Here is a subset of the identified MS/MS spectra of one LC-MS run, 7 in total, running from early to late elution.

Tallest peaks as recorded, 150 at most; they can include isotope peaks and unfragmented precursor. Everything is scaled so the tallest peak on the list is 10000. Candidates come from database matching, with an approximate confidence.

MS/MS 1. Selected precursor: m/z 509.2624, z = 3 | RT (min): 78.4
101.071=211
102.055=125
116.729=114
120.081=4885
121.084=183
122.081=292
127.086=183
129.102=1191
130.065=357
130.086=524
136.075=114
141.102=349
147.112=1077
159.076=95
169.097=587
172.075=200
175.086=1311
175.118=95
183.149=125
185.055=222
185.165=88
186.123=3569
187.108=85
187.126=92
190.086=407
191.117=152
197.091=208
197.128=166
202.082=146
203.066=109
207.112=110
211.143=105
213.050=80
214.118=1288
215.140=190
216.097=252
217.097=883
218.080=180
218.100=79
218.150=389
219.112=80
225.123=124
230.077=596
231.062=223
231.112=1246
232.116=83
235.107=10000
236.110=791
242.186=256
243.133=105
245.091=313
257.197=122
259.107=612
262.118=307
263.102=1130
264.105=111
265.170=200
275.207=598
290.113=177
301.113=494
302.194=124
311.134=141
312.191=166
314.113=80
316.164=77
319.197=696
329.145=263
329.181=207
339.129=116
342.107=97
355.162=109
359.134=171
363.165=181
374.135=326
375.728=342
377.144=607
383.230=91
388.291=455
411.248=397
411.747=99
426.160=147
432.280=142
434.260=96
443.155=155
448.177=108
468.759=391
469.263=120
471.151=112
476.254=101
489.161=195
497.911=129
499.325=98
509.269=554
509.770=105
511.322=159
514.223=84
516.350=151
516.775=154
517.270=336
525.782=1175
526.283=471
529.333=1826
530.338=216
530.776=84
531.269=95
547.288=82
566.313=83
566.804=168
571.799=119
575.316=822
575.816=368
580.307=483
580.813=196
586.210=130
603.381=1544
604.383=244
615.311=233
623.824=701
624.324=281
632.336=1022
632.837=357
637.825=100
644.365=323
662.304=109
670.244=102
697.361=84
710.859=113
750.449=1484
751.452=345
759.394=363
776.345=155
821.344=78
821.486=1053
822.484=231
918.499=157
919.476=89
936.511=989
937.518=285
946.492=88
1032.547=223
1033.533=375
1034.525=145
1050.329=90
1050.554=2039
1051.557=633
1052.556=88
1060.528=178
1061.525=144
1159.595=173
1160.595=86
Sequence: DFNVNDAFSQLKK, 0.99
Modifications: none | Share of listed intensity explained: 71% | Measured neutral mass: 1524.765 Da
What each peak is: 101.071 [immonium Q] | 120.081 [immonium F] | 121.084 [immonium F M+1] | 129.102 [y1-18] | 130.086 [y1-17] | 147.112 [y1] | 186.123 [int. NV-28] | 187.126 [int. NV-28 M+1] | 191.117 [int. AF-28] | 202.082 [int. ND-28] | 214.118 [int. NV] | 216.097 [int. SQ] | 219.112 [int. AF] | 230.077 [int. ND] | 235.107 [a2] | 236.110 [a2 M+1] | 242.186 [int. LK] | 245.091 [b2-18] | 257.197 [y2-18] | 262.118 [int. FN] | 263.102 [b2] | 264.105 [b2 M+1] | 275.207 [y2] | 301.113 [int. NDA] | 302.194 [y5(2+)] | 329.145 [int. VND] | 329.181 [int. SQL] | 359.134 [b3-18] | 363.165 [int. FSQ] | 375.728 [y6(2+)] | 377.144 [b3] | 388.291 [y3] | 411.248 [y7(2+)] | 411.747 [y7(2+) M+1] | 468.759 [y8(2+)] | 469.263 [y8(2+) M+1] | 499.325 [y4-17] | 516.350 [y4] | 516.775 [y9-18(2+)] | 517.270 [y9-17(2+)] | 525.782 [y9(2+)] | 526.283 [y9(2+) M+1] | 566.313 [y10-18(2+)] | 566.804 [y10-17(2+)] | 575.316 [y10(2+)] | 575.816 [y10(2+) M+1] | 603.381 [y5] | 604.383 [y5 M+1] | 623.824 [y11-17(2+)] | 624.324 [y11-17(2+) M+1] | 632.336 [y11(2+)] | 632.837 [y11(2+) M+1] | 697.361 [y12-17(2+)] | 750.449 [y6] | 751.452 [y6 M+1] | 821.486 [y7] | 822.484 [y7 M+1] | 918.499 [y8-18] | 936.511 [y8] | 937.518 [y8 M+1] | 1032.547 [y9-18] | 1033.533 [y9-17] | 1050.554 [y9] | 1051.557 [y9 M+1] | 1052.556 [y9 M+2]

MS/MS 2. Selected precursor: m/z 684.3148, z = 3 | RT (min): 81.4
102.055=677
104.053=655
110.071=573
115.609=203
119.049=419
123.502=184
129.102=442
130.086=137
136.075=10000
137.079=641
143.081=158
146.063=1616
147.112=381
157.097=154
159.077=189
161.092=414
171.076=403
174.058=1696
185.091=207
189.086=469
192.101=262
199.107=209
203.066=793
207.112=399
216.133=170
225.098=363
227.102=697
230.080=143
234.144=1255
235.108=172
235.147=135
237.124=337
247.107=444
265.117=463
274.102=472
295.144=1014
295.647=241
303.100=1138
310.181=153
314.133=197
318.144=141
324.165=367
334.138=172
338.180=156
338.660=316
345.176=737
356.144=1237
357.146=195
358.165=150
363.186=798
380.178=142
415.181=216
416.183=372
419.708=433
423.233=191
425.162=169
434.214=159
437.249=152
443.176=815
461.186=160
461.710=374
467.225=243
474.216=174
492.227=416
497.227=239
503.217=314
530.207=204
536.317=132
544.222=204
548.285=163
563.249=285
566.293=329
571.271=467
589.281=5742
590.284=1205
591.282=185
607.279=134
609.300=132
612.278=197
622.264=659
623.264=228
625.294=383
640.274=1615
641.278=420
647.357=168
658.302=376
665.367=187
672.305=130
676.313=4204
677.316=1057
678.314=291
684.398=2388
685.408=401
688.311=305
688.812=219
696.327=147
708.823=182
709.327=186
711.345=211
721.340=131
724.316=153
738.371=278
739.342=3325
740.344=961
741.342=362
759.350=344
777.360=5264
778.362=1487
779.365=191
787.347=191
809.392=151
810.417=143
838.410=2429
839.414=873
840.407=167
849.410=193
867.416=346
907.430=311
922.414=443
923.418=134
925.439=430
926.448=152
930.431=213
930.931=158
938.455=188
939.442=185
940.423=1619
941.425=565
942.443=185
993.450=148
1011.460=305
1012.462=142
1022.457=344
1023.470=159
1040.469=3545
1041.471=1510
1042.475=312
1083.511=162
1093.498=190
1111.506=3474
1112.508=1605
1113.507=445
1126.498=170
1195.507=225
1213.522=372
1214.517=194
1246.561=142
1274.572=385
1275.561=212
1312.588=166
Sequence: [Acetyl]-MELSHVVSDAYTSPEESK, 0.99
Modifications: acetylation on the N-terminus | Share of listed intensity explained: 88% | Measured neutral mass: 2049.923 Da
What each peak is: 102.055 [immonium E] | 104.053 [immonium M] | 110.071 [immonium H] | 129.102 [y1-18] | 130.086 [y1-17] | 136.075 [immonium Y] | 137.079 [immonium Y M+1] | 146.063 [a1] | 147.112 [y1] | 157.097 [int. SP-28] | 161.092 [int. TS-28] | 171.076 [int. TS-18] | 174.058 [b1] | 185.091 [int. SP] | 189.086 [int. TS] | 199.107 [int. PE-28] | 203.066 [int. SD] | 207.112 [int. AY-28] | 216.133 [y2-18] | 225.098 [int. SH] | 227.102 [int. PE] | 234.144 [y2] | 235.108 [int. AY] | 235.147 [y2 M+1] | 237.124 [int. YT-28] | 247.107 [int. YT-18] | 265.117 [int. YT] | 274.102 [int. SDA] | 295.144 [y5(2+)] | 295.647 [y5(2+) M+1] | 303.100 [b2] | 314.133 [int. SPE] | 324.165 [int. SHV] | 338.180 [int. LSH] | 338.660 [y6(2+)] | 345.176 [y3-18] | 356.144 [int. PEE] | 357.146 [int. PEE M+1] | 363.186 [y3] | 380.178 [y7-18(2+)] | 415.181 [int. TSPE] | 416.183 [b3] | 419.708 [b7(2+)] | 423.233 [int. SHVV] | 437.249 [int. LSHV] | 443.176 [int. SPEE] | 461.710 [y8-18(2+)] | 467.225 [int. ELSH] | 474.216 [y4-18] | 492.227 [y4] | 497.227 [y9-18(2+)] | 503.217 [b4] | 571.271 [y5-18] | 589.281 [y5] | 590.284 [y5 M+1] | 612.278 [a5] | 622.264 [b5-18] | 623.264 [b5-18 M+1] | 640.274 [b5] | 641.278 [b5 M+1] | 658.302 [y6-18] | 676.313 [y6] | 677.316 [y6 M+1] | 678.314 [y6 M+2] | 688.311 [b12(2+)] | 688.812 [b12(2+) M+1] | 711.345 [a6] | 739.342 [b6] | 740.344 [b6 M+1] | 741.342 [b6 M+2] | 759.350 [y7-18] | 777.360 [y7] | 778.362 [y7 M+1] | 779.365 [y7 M+2] | 810.417 [a7] | 838.410 [b7] | 839.414 [b7 M+1] | 907.430 [b8-18] | 922.414 [y8-18] | 923.418 [y8-18 M+1] | 925.439 [b8] | 926.448 [b8 M+1] | 930.431 [y17-18(2+)] | 930.931 [y17-18(2+) M+1] | 939.442 [y17(2+)] | 940.423 [y8] | 941.425 [y8 M+1] | 993.450 [y9-18] | 1011.460 [y9] | 1012.462 [y9 M+1] | 1022.457 [b9-18] | 1040.469 [b9] | 1041.471 [b9 M+1] | 1042.475 [b9 M+2] | 1083.511 [a10] | 1093.498 [b10-18] | 1111.506 [b10] | 1112.508 [b10 M+1] | 1113.507 [b10 M+2] | 1195.507 [y11-18] | 1213.522 [y11] | 1214.517 [y11 M+1] | 1274.572 [b11] | 1312.588 [y12]

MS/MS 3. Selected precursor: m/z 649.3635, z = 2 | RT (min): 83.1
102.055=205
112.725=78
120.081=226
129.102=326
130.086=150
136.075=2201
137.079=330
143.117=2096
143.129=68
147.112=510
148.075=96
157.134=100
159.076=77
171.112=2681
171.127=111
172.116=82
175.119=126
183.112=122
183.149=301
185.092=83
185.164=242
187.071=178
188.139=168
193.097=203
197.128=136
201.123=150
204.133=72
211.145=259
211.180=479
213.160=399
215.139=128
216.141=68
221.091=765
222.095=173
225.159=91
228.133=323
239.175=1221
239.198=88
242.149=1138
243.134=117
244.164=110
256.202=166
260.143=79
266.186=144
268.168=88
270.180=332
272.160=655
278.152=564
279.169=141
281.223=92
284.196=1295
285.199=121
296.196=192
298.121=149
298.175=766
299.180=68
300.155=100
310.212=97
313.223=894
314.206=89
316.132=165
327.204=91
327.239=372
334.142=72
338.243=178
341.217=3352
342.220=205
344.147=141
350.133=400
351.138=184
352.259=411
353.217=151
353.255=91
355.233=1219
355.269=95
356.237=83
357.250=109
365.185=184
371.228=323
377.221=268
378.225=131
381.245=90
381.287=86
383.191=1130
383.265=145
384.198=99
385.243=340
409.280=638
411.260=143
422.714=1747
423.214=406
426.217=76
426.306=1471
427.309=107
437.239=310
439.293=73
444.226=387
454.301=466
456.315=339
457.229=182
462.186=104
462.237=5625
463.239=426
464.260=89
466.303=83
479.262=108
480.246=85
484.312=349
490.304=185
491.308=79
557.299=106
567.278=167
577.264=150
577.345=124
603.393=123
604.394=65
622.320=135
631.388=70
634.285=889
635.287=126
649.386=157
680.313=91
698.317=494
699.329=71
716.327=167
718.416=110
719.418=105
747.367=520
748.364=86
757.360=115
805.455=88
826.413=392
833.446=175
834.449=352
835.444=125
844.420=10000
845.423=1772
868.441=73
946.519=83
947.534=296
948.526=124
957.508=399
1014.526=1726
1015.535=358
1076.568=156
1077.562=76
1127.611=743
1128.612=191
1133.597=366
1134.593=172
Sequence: AVLGLPLGDPSMK, 0.99
Modifications: none | Share of listed intensity explained: 66% | Measured neutral mass: 1296.712 Da
What each peak is: 129.102 [y1-18] | 130.086 [y1-17] | 143.117 [a2] | 147.112 [y1] | 171.112 [b2] | 172.116 [b2 M+1] | 183.149 [int. LP-28] | 185.092 [int. PS] | 185.164 [int. VL-28] | 211.145 [int. LP] | 213.160 [int. VL] | 256.202 [a3] | 260.143 [y2-18] | 266.186 [b3-18] | 270.180 [int. VLG] | 278.152 [y2] | 284.196 [b3] | 285.199 [b3 M+1] | 298.121 [int. PSM-18] | 313.223 [a4] | 316.132 [int. PSM] | 341.217 [b4] | 342.220 [b4 M+1] | 365.185 [y3] | 383.191 [int. PLGD] | 383.265 [int. VLGL] | 384.198 [int. PLGD M+1] | 422.714 [y8(2+)] | 423.214 [y8(2+) M+1] | 426.306 [a5] | 427.309 [a5 M+1] | 444.226 [y4-18] | 454.301 [b5] | 462.237 [y4] | 463.239 [y4 M+1] | 480.246 [int. PLGDP] | 567.278 [int. PLGDPS] | 577.264 [y5] | 634.285 [y6] | 635.287 [y6 M+1] | 747.367 [y7] | 826.413 [y8-18] | 844.420 [y8] | 845.423 [y8 M+1] | 957.508 [y9] | 1014.526 [y10] | 1015.535 [y10 M+1] | 1127.611 [y11] | 1128.612 [y11 M+1] | 1133.597 [b12-18] | 1134.593 [b12-18 M+1]

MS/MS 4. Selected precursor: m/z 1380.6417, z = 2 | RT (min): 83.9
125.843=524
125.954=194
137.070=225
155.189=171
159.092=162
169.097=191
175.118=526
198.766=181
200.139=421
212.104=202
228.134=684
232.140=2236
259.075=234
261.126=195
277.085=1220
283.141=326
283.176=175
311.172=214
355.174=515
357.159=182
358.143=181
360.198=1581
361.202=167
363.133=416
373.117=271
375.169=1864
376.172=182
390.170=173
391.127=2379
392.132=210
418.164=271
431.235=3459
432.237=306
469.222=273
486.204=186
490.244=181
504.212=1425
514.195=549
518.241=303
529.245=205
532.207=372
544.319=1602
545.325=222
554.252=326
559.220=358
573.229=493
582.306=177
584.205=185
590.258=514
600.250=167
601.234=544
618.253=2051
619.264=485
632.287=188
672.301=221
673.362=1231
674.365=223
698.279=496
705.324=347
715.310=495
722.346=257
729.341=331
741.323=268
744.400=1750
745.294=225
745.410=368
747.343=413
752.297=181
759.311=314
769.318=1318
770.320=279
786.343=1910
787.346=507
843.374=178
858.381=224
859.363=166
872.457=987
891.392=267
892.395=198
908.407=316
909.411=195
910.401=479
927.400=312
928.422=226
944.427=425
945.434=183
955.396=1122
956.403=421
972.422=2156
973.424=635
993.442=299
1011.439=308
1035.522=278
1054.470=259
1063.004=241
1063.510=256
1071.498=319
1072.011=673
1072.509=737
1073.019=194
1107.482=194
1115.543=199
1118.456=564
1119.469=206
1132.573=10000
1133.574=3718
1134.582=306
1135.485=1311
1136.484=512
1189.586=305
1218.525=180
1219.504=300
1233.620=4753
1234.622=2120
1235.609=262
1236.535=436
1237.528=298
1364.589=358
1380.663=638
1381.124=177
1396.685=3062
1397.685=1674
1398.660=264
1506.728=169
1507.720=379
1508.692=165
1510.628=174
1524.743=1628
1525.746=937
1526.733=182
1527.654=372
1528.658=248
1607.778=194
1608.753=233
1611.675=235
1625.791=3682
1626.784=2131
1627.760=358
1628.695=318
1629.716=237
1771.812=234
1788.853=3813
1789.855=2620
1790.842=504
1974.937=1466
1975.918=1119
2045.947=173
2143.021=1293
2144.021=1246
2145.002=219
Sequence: NIM[Oxidation]ENPAWYTQYTPYQAEIAQGR, 0.99
Modifications: oxidation on M3 | Share of listed intensity explained: 86% | Measured neutral mass: 2759.269 Da
What each peak is: 159.092 [immonium W] | 169.097 [int. PA] | 175.118 [y1] | 200.139 [a2] | 212.104 [int. NP] | 228.134 [b2] | 232.140 [y2] | 259.075 [int. M[Oxidation]E-18] | 261.126 [int. IM[Oxidation]] | 277.085 [int. M[Oxidation]E] | 283.141 [int. NPA] | 311.172 [b3-64] | 355.174 [int. PAW] | 357.159 [b3-18] | 358.143 [b3-17] | 360.198 [y3] | 361.202 [y3 M+1] | 373.117 [int. M[Oxidation]EN-18] | 375.169 [b3] | 376.172 [b3 M+1] | 390.170 [int. IM[Oxidation]E] | 391.127 [int. M[Oxidation]EN] | 392.132 [int. M[Oxidation]EN M+1] | 431.235 [y4] | 432.237 [y4 M+1] | 469.222 [int. NPAW] | 486.204 [b4-18] | 504.212 [b4] | 518.241 [int. PAWY] | 544.319 [y5] | 545.325 [y5 M+1] | 554.252 [b5-64] | 590.258 [a5] | 600.250 [b5-18] | 601.234 [b5-17] | 618.253 [b5] | 673.362 [y6] | 674.365 [y6 M+1] | 698.279 [b6-17] | 715.310 [b6] | 722.346 [b7-64] | 744.400 [y7] | 745.410 [y7 M+1] | 747.343 [int. PAWYTQ] | 769.318 [b7-17] | 770.320 [b7-17 M+1] | 786.343 [b7] | 787.346 [b7 M+1] | 872.457 [y8] | 944.427 [a8] | 945.434 [a8 M+1] | 955.396 [b8-17] | 956.403 [b8-17 M+1] | 972.422 [b8] | 973.424 [b8 M+1] | 1035.522 [y9] | 1063.004 [y18-18(2+)] | 1063.510 [y18-18(2+) M+1] | 1072.011 [y18(2+)] | 1072.509 [y18(2+) M+1] | 1073.019 [y18(2+) M+2] | 1115.543 [y10-17] | 1118.456 [b9-17] | 1119.469 [b9-17 M+1] | 1132.573 [y10] | 1133.574 [y10 M+1] | 1134.582 [y10 M+2] | 1135.485 [b9] | 1136.484 [b9 M+1] | 1218.525 [b10-18] | 1219.504 [b10-17] | 1233.620 [y11] | 1234.622 [y11 M+1] | 1236.535 [b10] | 1237.528 [b10 M+1] | 1364.589 [b11] | 1396.685 [y12] | 1397.685 [y12 M+1] | 1506.728 [y13-18] | 1507.720 [y13-17] | 1510.628 [b12-17] | 1524.743 [y13] | 1525.746 [y13 M+1] | 1527.654 [b12] | 1528.658 [b12 M+1] | 1607.778 [y14-18] | 1608.753 [y14-17] | 1611.675 [b13-17] | 1625.791 [y14] | 1626.784 [y14 M+1] | 1628.695 [b13] | 1771.812 [y15-17] | 1788.853 [y15] | 1789.855 [y15 M+1] | 1974.937 [y16] | 2143.021 [y18] | 2144.021 [y18 M+1]

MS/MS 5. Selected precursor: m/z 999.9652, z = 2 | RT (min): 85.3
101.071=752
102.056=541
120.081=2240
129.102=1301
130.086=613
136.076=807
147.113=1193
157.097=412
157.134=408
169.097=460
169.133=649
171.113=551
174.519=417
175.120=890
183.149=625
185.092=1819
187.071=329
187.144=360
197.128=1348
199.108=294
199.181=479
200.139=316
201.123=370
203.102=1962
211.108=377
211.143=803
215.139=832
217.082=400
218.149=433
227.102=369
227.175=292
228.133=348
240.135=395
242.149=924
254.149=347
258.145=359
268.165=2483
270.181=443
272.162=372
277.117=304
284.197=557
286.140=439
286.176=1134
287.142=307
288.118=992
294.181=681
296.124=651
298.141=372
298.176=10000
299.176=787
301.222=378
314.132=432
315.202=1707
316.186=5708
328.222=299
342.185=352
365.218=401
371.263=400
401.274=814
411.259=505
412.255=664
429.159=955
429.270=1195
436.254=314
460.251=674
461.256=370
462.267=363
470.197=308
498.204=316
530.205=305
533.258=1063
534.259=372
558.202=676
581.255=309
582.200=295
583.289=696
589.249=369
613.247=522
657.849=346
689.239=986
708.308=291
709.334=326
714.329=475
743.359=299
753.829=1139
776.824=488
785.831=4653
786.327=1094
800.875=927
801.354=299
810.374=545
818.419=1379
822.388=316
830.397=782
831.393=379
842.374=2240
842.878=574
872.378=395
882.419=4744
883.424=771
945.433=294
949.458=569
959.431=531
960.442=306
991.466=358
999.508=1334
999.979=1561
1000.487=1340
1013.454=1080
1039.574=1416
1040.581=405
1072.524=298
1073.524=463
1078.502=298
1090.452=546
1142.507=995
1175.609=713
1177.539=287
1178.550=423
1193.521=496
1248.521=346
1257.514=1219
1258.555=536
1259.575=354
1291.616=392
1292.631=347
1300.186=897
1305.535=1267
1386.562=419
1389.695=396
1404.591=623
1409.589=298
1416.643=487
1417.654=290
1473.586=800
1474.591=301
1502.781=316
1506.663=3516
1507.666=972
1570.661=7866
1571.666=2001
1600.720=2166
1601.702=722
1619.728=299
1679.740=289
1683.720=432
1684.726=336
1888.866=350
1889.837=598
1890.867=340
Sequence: TTILPSEDEMPAMM[Oxidation]AAFK, 0.98
Modifications: oxidation on M14 | Share of listed intensity explained: 61% | Measured neutral mass: 1997.916 Da
What each peak is: 102.056 [immonium E] | 120.081 [immonium F] | 129.102 [y1-18] | 130.086 [y1-17] | 147.113 [y1] | 169.097 [int. PA] | 183.149 [int. LP-28] | 185.092 [b2-18] | 187.144 [int. TI-28] | 197.128 [int. TI-18] | 199.181 [int. IL-28] | 203.102 [b2] | 211.143 [int. LP] | 215.139 [int. TI] | 217.082 [int. SE] | 227.175 [int. IL] | 294.181 [y2] | 296.124 [int. PSE-18] | 298.176 [b3-18] | 299.176 [b3-18 M+1] | 314.132 [int. PSE] | 316.186 [b3] | 328.222 [int. TIL] | 365.218 [y3] | 401.274 [a4] | 411.259 [b4-18] | 429.159 [int. PSED] | 429.270 [b4] | 436.254 [y4] | 558.202 [int. PSEDE] | 583.289 [y5] | 589.249 [int. PAMM[Oxidation]AA] | 689.239 [int. PSEDEM] | 714.329 [y6] | 753.829 [y14-64(2+)] | 776.824 [y14-18(2+)] | 785.831 [y14(2+)] | 786.327 [y14(2+) M+1] | 810.374 [y15-64(2+)] | 818.419 [y8-64] | 842.374 [y15(2+)] | 842.878 [y15(2+) M+1] | 882.419 [y8] | 883.424 [y8 M+1] | 949.458 [y9-64] | 1013.454 [y9] | 1078.502 [y10-64] | 1142.507 [y10] | 1257.514 [y11] | 1386.562 [y12] | 1416.643 [b13] | 1417.654 [b13 M+1] | 1473.586 [y13] | 1474.591 [y13 M+1] | 1506.663 [y14-64] | 1507.666 [y14-64 M+1] | 1570.661 [y14] | 1571.666 [y14 M+1] | 1683.720 [y15] | 1684.726 [y15 M+1]

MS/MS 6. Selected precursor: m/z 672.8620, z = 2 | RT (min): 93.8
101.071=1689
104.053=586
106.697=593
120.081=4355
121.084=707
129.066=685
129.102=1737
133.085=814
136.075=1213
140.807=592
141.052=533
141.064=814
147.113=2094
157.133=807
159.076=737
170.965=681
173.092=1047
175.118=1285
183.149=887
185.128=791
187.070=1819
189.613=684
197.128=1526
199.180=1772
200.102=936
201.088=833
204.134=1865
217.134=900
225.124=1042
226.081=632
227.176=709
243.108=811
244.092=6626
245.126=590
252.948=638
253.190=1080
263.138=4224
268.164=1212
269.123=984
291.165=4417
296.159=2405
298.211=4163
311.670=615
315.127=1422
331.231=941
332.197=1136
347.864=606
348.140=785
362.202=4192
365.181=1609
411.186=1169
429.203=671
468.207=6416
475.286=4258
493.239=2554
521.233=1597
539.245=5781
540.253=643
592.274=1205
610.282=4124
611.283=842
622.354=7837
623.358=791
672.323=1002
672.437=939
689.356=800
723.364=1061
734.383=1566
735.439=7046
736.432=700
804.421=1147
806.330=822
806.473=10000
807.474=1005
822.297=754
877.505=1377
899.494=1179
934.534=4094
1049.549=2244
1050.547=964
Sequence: [Gln->pyro-Glu]-QLADGAALFLASGK, 0.99
Modifications: cyclisation to pyroglutamate on the N-terminus | Share of listed intensity explained: 69% | Measured neutral mass: 1343.709 Da
What each peak is: 101.071 [immonium Q] | 120.081 [immonium F] | 121.084 [immonium F M+1] | 129.066 [int. GA] | 129.102 [y1-18] | 141.064 [int. AS-18] | 147.113 [y1] | 157.133 [int. LA-28] | 159.076 [int. AS] | 185.128 [int. LA] | 187.070 [int. AD] | 197.128 [a2] | 200.102 [int. GAA] | 204.134 [y2] | 225.124 [b2] | 244.092 [int. ADG] | 268.164 [a3] | 291.165 [y3] | 296.159 [b3] | 315.127 [int. ADGA] | 332.197 [int. ALF] | 362.202 [y4] | 411.186 [b4] | 468.207 [b5] | 475.286 [y5] | 521.233 [b6-18] | 539.245 [b6] | 540.253 [b6 M+1] | 592.274 [b7-18] | 610.282 [b7] | 611.283 [b7 M+1] | 622.354 [y6] | 623.358 [y6 M+1] | 723.364 [b8] | 735.439 [y7] | 806.473 [y8] | 807.474 [y8 M+1] | 877.505 [y9] | 934.534 [y10]

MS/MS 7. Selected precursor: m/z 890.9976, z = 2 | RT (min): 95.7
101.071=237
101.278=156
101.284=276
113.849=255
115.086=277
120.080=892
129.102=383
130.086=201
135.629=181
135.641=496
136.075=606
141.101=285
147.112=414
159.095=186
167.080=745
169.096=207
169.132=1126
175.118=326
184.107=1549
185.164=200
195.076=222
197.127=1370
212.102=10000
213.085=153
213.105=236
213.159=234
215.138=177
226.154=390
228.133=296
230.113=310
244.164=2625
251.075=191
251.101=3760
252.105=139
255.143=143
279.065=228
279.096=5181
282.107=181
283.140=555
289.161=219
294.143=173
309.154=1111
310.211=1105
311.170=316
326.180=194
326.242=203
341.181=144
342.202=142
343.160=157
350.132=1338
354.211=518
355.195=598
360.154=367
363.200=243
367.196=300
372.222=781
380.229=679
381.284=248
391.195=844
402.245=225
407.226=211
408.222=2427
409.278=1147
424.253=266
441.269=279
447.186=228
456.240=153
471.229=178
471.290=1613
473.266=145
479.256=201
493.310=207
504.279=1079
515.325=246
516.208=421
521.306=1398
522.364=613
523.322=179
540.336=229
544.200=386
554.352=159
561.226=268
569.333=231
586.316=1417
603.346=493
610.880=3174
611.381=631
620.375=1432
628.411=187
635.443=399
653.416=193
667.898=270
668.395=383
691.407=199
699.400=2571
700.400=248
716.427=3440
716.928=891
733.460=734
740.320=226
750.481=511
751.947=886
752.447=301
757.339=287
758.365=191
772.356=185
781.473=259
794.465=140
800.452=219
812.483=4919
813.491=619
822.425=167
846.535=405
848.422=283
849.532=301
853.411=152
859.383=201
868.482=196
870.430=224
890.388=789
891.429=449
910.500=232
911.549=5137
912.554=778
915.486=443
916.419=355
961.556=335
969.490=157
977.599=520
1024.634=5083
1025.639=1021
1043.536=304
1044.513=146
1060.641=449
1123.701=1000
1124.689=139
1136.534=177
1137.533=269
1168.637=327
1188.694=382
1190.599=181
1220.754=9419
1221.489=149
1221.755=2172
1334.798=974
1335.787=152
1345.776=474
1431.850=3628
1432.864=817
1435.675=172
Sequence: DYAPNPVLVIIDVQPK, 0.99
Modifications: none | Share of listed intensity explained: 80% | Measured neutral mass: 1779.981 Da
What each peak is: 101.071 [immonium Q] | 129.102 [y1-18] | 130.086 [y1-17] | 136.075 [immonium Y] | 141.101 [int. AP-28] | 147.112 [y1] | 169.096 [int. AP] | 169.132 [int. PV-28] | 184.107 [int. PN-28] | 185.164 [int. VL-28] | 197.127 [int. PV] | 212.102 [int. PN] | 213.105 [int. PN M+1] | 213.159 [int. VL] | 226.154 [y2-18] | 228.133 [int. VQ] | 244.164 [y2] | 251.101 [a2] | 252.105 [a2 M+1] | 279.096 [b2] | 283.140 [int. APN] | 309.154 [int. PNP] | 310.211 [int. PVL] | 311.170 [int. NPV] | 326.242 [int. LVI] | 342.202 [int. IID] | 343.160 [int. DVQ] | 350.132 [b3] | 354.211 [y3-18] | 355.195 [y3-17] | 372.222 [y3] | 408.222 [int. PNPV] | 409.278 [int. PVLV] | 424.253 [int. NPVL] | 441.269 [int. VIID] | 447.186 [b4] | 456.240 [int. IDVQ] | 471.290 [y4] | 521.306 [int. PNPVL] | 522.364 [int. PVLVI] | 544.200 [b5-17] | 561.226 [b5] | 586.316 [y5] | 610.880 [y11(2+)] | 611.381 [y11(2+) M+1] | 620.375 [int. PNPVLV] | 635.443 [int. PVLVII] | 667.898 [y12(2+)] | 668.395 [y12(2+) M+1] | 699.400 [y6] | 700.400 [y6 M+1] | 716.427 [y13(2+)] | 716.928 [y13(2+) M+1] | 740.320 [b7-17] | 751.947 [y14(2+)] | 752.447 [y14(2+) M+1] | 794.465 [y7-18] | 812.483 [y7] | 813.491 [y7 M+1] | 853.411 [b8-17] | 870.430 [b8] | 911.549 [y8] | 912.554 [y8 M+1] | 969.490 [b9] | 1024.634 [y9] | 1025.639 [y9 M+1] | 1123.701 [y10] | 1220.754 [y11] | 1221.755 [y11 M+1] | 1334.798 [y12] | 1431.850 [y13] | 1432.864 [y13 M+1]

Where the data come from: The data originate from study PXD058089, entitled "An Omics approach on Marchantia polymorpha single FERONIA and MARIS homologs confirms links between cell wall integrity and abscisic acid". Sample origin: Marchantia polymorpha. Proteins were digested with trypsin. Run on Q Exactive Plus, fragmented with HCD.